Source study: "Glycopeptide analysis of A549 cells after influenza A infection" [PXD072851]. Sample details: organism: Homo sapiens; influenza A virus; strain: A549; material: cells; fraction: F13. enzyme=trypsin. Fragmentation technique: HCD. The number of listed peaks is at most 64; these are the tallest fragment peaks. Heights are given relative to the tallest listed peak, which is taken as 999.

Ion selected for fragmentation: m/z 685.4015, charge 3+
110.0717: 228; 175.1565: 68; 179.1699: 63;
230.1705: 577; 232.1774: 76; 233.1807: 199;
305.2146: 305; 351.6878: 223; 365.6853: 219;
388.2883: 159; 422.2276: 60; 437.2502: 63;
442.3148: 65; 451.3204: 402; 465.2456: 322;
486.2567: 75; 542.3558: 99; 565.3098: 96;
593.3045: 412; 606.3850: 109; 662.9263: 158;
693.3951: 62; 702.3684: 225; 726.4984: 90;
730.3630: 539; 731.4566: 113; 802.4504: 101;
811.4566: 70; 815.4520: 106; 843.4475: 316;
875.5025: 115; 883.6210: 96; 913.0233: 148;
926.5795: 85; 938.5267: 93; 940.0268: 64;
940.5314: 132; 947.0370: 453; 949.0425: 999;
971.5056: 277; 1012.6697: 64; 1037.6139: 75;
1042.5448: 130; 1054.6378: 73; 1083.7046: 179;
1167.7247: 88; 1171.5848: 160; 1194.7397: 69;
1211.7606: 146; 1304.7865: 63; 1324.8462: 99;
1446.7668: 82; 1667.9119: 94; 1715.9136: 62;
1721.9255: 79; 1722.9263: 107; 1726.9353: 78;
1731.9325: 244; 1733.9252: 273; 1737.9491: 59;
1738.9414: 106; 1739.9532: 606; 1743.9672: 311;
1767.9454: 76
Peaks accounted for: 110.0717 [immonium H], 305.2146 [tag ion], 365.6853 [b3^2], 422.2276 [b4^2], 437.2502 [a1], 442.3148 [y2^2], 451.3204 [y1], 465.2456 [b1], 486.2567 [b5^2], 542.3558 [y4^2], 565.3098 [a2], 593.3045 [b2], 606.3850 [y5^2], 662.9263 [y6^2], 702.3684 [a3], 730.3630 [b3], 731.4566 [y7^2], 802.4504 [b8^2], 815.4520 [a4], 843.4475 [b4], 883.6210 [y2], 971.5056 [b5], 1012.6697 [y3], 1042.5448 [b6], 1083.7046 [y4], 1171.5848 [b7], 1194.7397 [y5-17], 1211.7606 [y5], 1324.8462 [y6]
Best match: (+304.21)-C(+57.02)QHLQAEK(+304.21)K(+304.21), probable, 90%
Modified residues: a TMTpro tag on the N-terminus, carbamidomethylation on C1, a TMTpro tag on K8 and a TMTpro tag on K9
Bond coverage: 8 of 8
Protein match: Myosin-9 (MYH9, P35579)
Taxon: Homo sapiens
Neutral mass: 2053.183 Da
Stretches of unproven order: none